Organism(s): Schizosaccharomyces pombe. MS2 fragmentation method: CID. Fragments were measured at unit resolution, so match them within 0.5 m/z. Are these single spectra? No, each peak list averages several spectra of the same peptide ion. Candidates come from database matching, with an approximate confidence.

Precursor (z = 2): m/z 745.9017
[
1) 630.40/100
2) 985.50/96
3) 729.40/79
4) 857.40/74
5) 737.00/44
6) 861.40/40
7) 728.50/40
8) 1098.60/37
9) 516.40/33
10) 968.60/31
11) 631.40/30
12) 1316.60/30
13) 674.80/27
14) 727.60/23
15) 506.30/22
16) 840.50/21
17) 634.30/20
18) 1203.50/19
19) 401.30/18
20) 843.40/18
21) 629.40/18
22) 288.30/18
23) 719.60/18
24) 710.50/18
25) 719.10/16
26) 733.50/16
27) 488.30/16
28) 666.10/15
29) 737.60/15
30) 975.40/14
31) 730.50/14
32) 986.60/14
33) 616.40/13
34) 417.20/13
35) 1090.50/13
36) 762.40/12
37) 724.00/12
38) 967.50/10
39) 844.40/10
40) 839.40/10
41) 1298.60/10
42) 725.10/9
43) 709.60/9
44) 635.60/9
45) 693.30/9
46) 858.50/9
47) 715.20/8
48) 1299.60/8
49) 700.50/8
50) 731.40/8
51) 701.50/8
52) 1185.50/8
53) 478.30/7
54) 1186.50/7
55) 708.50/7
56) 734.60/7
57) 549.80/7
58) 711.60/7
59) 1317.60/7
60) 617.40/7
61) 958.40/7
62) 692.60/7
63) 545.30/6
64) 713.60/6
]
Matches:
#1 AASYLQQVNDILR (high)
Chemical formula: C65H107N19O21
Calculated monoisotopic mass: 1489.7889 Da
Share of listed intensity explained: 72%
From protein: Signal recognition particle subunit srp68 (srp68, O74436)
Order not fixed by the main ion series: S3-Y4
Identified fragments:
[
1) 630.40/100 <y5>
2) 985.50/96 <y8>
3) 729.40/79 <y6>
4) 857.40/74 <y7>
5) 737.00/44 <precursor-H2O 2+>
6) 861.40/40 <b8>
7) 728.50/40 <?>
8) 1098.60/37 <y9>
9) 516.40/33 <y4>
10) 968.60/31 <?>
11) 631.40/30 <y5 M+1>
12) 1316.60/30 <b12>
13) 674.80/27 <y11 2+>
14) 727.60/23 <?>
15) 506.30/22 <b5>
16) 840.50/21 <y7-NH3>
17) 634.30/20 <b6>
18) 1203.50/19 <b11>
19) 401.30/18 <y3>
20) 843.40/18 <b8-H2O>
21) 629.40/18 <?>
22) 288.30/18 <y2>
23) 719.60/18 <?>
24) 710.50/18 <y12 2+>
25) 719.10/16 <?>
26) 733.50/16 <?>
27) 488.30/16 <b5-H2O>
28) 666.10/15 <?>
29) 737.60/15 <?>
30) 975.40/14 <b9>
31) 730.50/14 <y6 M+1>
32) 986.60/14 <y8 M+1>
33) 616.40/13 <b6-H2O>
34) 417.20/13 <?>
35) 1090.50/13 <b10>
36) 762.40/12 <b7>
37) 724.00/12 <?>
38) 967.50/10 <y8-H2O>
39) 844.40/10 <?>
40) 839.40/10 <y7-H2O>
41) 1298.60/10 <b12-H2O>
42) 725.10/9 <?>
43) 709.60/9 <?>
44) 635.60/9 <?>
45) 693.30/9 <?>
46) 858.50/9 <y7 M+1>
47) 715.20/8 <?>
48) 1299.60/8 <?>
49) 700.50/8 <?>
50) 731.40/8 <?>
51) 701.50/8 <?>
52) 1185.50/8 <b11-H2O>
53) 478.30/7 <a5>
54) 1186.50/7 <?>
55) 708.50/7 <?>
56) 734.60/7 <?>
57) 549.80/7 <y9 2+>
58) 711.60/7 <?>
59) 1317.60/7 <b12 M+1>
60) 617.40/7 <?>
61) 958.40/7 <b9-NH3>
62) 692.60/7 <?>
63) 545.30/6 <?>
64) 713.60/6 <?>
]